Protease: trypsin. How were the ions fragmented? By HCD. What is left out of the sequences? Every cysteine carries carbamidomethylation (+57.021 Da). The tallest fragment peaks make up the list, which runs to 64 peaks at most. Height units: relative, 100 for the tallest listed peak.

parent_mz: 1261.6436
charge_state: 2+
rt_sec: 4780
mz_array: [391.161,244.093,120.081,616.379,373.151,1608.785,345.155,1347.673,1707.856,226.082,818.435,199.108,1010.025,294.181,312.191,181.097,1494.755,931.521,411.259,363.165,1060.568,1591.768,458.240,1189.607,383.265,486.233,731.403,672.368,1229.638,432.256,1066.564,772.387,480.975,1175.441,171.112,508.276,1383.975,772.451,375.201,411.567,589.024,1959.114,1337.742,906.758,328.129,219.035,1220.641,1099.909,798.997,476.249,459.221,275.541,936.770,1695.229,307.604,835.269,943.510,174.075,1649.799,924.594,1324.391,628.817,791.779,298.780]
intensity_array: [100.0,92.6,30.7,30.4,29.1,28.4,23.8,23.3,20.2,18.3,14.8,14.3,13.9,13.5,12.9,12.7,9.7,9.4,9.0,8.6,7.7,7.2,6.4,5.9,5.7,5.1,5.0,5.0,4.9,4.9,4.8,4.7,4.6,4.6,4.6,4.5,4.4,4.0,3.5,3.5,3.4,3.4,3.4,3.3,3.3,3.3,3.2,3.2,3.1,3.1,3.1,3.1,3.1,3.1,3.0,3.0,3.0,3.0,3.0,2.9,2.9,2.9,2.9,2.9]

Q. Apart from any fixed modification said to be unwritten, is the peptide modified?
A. The answer is no.

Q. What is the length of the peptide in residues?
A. Peptide length = 22 residues.

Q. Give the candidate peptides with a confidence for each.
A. ENFIPTIVNFSAEEISDAIREK
Reliability: 99%

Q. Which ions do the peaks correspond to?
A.
391.161 → b3
244.093 → b2
120.081 → imm(F)
616.379 → y5
373.151 → b3-H2O
1608.785 → y14
1347.673 → y12
1707.856 → y15
226.082 → b2-H2O
818.435 → y7
199.108 → internal-PT
1010.025 → y18^2
294.181 → internal-IPT-H2O
312.191 → internal-IPT
181.097 → internal-PT-H2O
1494.755 → y13
931.521 → y8
411.259 → internal-PTIV
363.165 → a3
1060.568 → y9
1591.768 → b14
1189.607 → y10
486.233 → b4-H2O
731.403 → y6
672.368 → internal-PTIVNF
432.256 → y3
1066.564 → y19^2
171.112 → internal-PT-CO
375.201 → internal-NFI